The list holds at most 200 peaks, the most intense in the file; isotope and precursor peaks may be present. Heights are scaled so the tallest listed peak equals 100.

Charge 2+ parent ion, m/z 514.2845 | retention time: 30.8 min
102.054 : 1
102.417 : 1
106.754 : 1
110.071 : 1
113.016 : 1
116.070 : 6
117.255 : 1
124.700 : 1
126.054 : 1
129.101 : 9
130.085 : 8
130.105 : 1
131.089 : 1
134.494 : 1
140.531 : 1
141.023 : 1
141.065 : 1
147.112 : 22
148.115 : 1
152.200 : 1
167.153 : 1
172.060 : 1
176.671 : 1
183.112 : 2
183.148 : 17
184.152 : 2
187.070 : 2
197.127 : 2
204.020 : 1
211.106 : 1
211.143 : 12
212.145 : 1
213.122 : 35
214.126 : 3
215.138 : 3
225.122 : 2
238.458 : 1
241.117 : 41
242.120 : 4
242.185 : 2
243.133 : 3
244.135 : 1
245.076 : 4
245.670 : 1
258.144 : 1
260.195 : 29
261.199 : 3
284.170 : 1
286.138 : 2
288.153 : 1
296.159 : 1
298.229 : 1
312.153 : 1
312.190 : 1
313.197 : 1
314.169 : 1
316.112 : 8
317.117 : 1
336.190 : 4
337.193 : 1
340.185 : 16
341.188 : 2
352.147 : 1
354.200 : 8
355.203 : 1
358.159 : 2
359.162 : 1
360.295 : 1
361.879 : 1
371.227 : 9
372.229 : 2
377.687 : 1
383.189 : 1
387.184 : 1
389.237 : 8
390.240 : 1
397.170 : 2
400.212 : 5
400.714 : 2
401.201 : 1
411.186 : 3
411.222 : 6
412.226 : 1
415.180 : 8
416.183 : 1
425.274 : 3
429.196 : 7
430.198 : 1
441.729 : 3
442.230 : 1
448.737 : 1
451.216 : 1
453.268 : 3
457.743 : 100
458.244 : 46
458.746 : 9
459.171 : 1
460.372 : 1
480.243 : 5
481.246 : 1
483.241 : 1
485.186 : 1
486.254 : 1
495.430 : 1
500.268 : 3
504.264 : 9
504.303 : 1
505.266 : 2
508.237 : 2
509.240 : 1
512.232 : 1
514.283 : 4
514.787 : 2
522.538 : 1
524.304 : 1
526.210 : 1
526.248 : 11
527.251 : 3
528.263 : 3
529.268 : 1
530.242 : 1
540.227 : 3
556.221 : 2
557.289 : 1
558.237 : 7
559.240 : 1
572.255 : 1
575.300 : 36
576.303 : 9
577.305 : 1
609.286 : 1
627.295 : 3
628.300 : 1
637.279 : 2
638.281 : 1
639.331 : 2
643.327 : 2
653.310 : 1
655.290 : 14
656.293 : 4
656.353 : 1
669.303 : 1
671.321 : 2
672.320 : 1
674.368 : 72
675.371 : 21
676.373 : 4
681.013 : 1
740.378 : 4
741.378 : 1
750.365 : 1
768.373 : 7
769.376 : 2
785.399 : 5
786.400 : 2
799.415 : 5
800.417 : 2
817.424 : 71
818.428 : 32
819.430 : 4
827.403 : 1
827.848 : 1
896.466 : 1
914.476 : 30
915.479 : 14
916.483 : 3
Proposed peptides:
  LPE[Methyl]VADEIK (probable)
PTMs: methylation on E3
Chemical formula: C46H78N10O16
Precursor error: -5.1 ppm
Share of listed intensity explained: 89%
Bond coverage: 8 of 8
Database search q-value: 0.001
Source protein: Aconitase (Fjoh_1951, A5FII7)
Precursor neutral mass: 1026.554 Da
Order taken from the database: none
Assigned peaks: y_1 +K (147.112) | y_2 +I (260.195) | y_3 +E (389.237) | y_4 +D (504.264) | y_5 +A (575.300) | y_5 2+ (288.153) | y_6 +V (674.368) | y_7 +E[Methyl] (817.424) | y_8 +P (914.476) | y_8 2+ (457.743) | b_2 +LP (211.143) | b_3 +E[Methyl] (354.200) | b_4 +V (453.268) | b_5 +A (524.304) | b_6 +D (639.331) | b_7 +E (768.373) | y_1-H2O (129.101) | y_1-NH3 (130.085) | y_2-H2O (242.185) | y_3-H2O (371.227) | y_4-H2O (486.254) | y_5-H2O (557.289) | y_6-H2O (656.353) | y_7-H2O (799.415) | y_7-H2O 2+ (400.212) | y_8-H2O (896.466) | y_8-H2O 2+ (448.737) | b_3-H2O (336.190) | b_7-H2O (750.365) | a_2 (183.148) | a_4 (425.274) | a_7 (740.378) | prec 2+ (514.283) | int. AD (187.070) | int. PE[Methyl]-CO (213.122) | int. E[Methyl]V-CO (215.138) | int. E[Methyl]V-H2O (225.122) | int. PE[Methyl] (241.117) | int. E[Methyl]V (243.133) | int. DE (245.076) | int. VAD (286.138) | int. E[Methyl]VA-H2O (296.159) | int. E[Methyl]VA (314.169) | int. ADE (316.112) | int. PE[Methyl]V (340.185) | int. DEI (358.159) | int. PE[Methyl]VA (411.222) | int. VADE (415.180) | int. E[Methyl]VAD (429.196) | int. PE[Methyl]VAD (526.248) | int. PE[Methyl]VADE (655.290) | E immonium (102.054) | y_1-H2O iso1 (130.105) | y_1-NH3 iso1 (131.089) | y_1 iso1 (148.115) | a_2 iso1 (184.152) | b_2 iso1 (212.145) | int. PE[Methyl]-CO iso1 (214.126) | int. PE[Methyl] iso1 (242.120) | int. E[Methyl]V iso1 (244.135) | y_2 iso1 (261.199) | int. ADE iso1 (317.117) | b_3-H2O iso1 (337.193) | int. PE[Methyl]V iso1 (341.188) | b_3 iso1 (355.203) | int. DEI iso1 (359.162) | y_3-H2O iso1 (372.229) | y_3 iso1 (390.240) | y_7-H2O 2+ iso1 (400.714) | int. PE[Methyl]VA iso1 (412.226) | int. VADE iso1 (416.183) | int. E[Methyl]VAD iso1 (430.198) | y_8 2+ iso1 (458.244) | y_8 2+ iso2 (458.746) | y_4 iso1 (505.266) | prec 2+ iso1 (514.787) | int. PE[Methyl]VAD iso1 (527.251) | y_5 iso1 (576.303) | y_5 iso2 (577.305) | int. PE[Methyl]VADE iso1 (656.293) | y_6 iso1 (675.371) | y_6 iso2 (676.373) | a_7 iso1 (741.378) | b_7 iso1 (769.376) | y_7-H2O iso1 (800.417) | y_7 iso1 (818.428) | y_7 iso2 (819.430) | y_8 iso1 (915.479) | y_8 iso2 (916.483)

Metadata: Sample organism: Flavobacterium johnsoniae UW101. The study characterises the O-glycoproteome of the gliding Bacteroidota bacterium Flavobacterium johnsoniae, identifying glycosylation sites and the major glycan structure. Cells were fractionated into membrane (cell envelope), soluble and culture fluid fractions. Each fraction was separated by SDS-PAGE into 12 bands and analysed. The protein sample was treated with trypsin for digestion. The mass spectrometer used for acquisition was Orbitrap Fusion Lumos.